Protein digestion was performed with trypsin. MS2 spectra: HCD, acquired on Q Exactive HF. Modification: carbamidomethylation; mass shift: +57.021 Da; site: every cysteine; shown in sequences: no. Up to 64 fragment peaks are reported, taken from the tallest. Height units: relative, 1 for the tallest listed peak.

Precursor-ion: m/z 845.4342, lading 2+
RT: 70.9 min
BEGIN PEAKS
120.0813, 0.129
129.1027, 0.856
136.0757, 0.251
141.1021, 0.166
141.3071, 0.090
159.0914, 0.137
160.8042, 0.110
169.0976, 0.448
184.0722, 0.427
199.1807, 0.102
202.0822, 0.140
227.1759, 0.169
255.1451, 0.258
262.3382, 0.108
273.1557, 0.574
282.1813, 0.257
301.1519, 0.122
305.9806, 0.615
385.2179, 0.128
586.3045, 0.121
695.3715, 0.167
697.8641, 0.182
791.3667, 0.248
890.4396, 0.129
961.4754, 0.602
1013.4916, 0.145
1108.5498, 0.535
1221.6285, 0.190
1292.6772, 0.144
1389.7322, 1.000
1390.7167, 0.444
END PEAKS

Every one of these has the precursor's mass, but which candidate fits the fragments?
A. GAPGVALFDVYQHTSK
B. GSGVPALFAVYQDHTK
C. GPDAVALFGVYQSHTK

Pick B, GSGVPALFAVYQDHTK.

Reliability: almost certain, 99%
Matched peaks:
Imm-F: 120.0813
y(1)-H2O: 129.1027
Imm-Y: 136.0757
int(PA-CO): 141.1021
int(PA): 169.0976
b(3)-H2O: 184.0722
b(3): 202.0822
a(4): 273.1557
int(PAL): 282.1813
b(4): 301.1519
y(3): 385.2179
y(12)^2+: 695.3715
y(6): 791.3667
y(7): 890.4396
y(8): 961.4754
y(9): 1108.5498
y(10): 1221.6285
y(11): 1292.6772
y(12): 1389.7322